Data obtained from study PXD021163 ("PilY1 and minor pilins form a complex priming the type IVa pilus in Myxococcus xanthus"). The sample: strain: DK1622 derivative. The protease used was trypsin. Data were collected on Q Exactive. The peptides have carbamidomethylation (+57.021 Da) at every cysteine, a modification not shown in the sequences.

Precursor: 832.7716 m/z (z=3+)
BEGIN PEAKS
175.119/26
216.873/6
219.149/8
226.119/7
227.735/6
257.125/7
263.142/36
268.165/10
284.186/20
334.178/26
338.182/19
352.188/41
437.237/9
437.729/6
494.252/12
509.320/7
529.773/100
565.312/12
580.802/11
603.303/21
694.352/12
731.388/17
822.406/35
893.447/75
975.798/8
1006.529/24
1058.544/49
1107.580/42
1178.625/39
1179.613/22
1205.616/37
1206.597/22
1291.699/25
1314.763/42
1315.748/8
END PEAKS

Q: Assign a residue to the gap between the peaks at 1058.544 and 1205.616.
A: Difference 147.072, in line with phenylalanine (F) (residue mass 147.068).

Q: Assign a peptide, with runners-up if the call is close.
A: RQIGFEAANAFLATLAQEQVYR
P(correct): 99%

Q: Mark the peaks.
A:
- b10++, 529.773
- y7, 893.447
- b10, 1058.544
- y9, 1107.580
- y10, 1178.625
- b11, 1205.616
- int. VY, 263.142
- y6, 822.406
- y1, 175.119
- y11, 1291.699
- y8, 1006.529
- b11++, 603.303
- y2, 338.182
- b6, 731.388
- y5, 694.352
- b9++, 494.252
- y4, 565.312
- y10-H2O++, 580.802
- b8++, 437.237
- int. AAN, 257.125

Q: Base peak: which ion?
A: The signal at m/z 529.773 corresponds to b10++, namely the first 10 residues (RQIGFEAANA), charge 2+.

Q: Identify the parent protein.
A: Efflux transporter, outer membrane efflux protein (MXAN_3905, Q1D5I8), residues 170 to 191.

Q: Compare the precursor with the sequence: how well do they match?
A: From the calculated m/z, 832.7713, an error of +0.3 ppm follows.